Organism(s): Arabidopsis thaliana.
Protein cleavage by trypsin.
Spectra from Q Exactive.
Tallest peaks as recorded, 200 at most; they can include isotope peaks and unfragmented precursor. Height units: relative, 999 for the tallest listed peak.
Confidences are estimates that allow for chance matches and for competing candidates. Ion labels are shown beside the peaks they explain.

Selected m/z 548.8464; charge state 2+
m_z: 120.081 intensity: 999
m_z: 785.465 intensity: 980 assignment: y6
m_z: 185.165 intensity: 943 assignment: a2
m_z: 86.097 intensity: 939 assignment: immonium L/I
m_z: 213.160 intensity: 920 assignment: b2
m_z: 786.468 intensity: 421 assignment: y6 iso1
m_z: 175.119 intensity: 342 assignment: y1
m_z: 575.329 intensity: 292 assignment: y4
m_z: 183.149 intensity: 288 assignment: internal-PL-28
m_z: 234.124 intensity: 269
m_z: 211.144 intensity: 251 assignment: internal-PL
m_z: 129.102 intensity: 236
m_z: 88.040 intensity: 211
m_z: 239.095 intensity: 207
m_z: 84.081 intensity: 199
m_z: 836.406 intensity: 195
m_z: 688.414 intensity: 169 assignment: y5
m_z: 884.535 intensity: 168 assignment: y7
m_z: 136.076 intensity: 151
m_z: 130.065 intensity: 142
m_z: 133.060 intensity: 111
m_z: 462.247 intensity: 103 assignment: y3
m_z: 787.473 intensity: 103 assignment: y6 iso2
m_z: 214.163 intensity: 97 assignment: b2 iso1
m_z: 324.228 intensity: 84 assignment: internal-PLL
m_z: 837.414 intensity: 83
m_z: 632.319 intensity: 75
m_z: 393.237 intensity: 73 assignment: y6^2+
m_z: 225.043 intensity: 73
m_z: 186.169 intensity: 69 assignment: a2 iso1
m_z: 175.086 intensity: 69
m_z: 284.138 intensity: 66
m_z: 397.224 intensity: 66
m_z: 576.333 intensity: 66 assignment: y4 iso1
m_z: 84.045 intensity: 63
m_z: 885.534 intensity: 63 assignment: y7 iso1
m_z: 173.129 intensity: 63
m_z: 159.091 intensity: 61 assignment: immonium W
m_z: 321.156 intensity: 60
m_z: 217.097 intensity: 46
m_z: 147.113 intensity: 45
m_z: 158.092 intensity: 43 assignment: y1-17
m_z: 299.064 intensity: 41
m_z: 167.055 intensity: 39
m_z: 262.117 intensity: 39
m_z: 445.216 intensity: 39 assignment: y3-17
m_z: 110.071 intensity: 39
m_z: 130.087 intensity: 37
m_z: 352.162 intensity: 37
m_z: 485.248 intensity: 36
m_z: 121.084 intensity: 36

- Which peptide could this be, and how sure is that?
  1. VLVPLLWTR, probability 0.99

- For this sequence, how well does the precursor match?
  The error is -2.0 ppm, given a calculated m/z of 548.8475.

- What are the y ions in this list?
  y1, y3, y4, y5, y6 and y7.

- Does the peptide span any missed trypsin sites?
  Missed cleavages: none.

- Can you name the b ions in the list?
  b2.